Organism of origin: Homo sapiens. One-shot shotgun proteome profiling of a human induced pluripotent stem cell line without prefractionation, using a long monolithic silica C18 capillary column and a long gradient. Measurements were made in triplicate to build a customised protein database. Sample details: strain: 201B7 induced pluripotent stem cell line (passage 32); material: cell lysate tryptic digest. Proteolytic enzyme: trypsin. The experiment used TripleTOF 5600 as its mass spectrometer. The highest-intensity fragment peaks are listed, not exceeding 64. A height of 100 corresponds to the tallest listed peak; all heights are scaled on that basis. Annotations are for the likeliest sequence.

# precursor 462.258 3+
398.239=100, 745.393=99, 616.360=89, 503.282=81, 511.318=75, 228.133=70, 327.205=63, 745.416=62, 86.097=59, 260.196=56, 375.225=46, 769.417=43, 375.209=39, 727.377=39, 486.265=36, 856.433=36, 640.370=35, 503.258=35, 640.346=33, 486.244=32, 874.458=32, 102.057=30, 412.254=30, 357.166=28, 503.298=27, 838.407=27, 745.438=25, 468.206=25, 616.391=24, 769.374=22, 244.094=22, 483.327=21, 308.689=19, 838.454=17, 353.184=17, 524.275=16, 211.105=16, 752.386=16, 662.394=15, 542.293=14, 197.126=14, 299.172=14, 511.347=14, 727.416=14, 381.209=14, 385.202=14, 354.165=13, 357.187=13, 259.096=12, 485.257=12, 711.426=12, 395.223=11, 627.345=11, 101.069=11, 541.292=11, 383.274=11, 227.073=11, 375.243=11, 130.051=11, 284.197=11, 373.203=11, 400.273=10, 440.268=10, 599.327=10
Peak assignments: 260.196 [y(2) +LK], 375.225 [y(3) +D], 503.282 [y(4) +Q], 616.360 [y(5) +L], 308.689 [y(5)++], 745.416 [y(6) +E], 373.203 [y(6)++], 874.458 [y(7) +E], 228.133 [b(2) +VQ], 327.205 [b(3) +V], 398.239 [b(4) +A], 511.318 [b(5) +L], 640.370 [b(6) +E], 769.417 [b(7) +E], 486.265 [y(4)-NH3], 856.433 [y(7)-H2O], 211.105 [b(2)-NH3], 381.209 [b(4)-NH3], 752.386 [b(7)-NH3], 483.327 [a(5)], 244.094 [int. QD], 284.197 [int. VAL], 299.172 [int. QVA], 412.254 [int. QVAL], 86.097 [imm. L/I], 102.057 [imm. E]
Peptide call: VQVALEELQDLK (high, 99%)
PTMs: none
Molecular formula: C61H105N15O21
Theoretical neutral mass: 1383.7609 Da
Bond coverage: 9 of 11
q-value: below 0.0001
Source protein: Cytoplasmic dynein 1 heavy chain 1 (DYNC1H1, Q14204)
Location: 1319-1330
Organism: Homo sapiens
Observed mass: 1383.752 Da
Order taken from the database: V1-Q2, L11-K12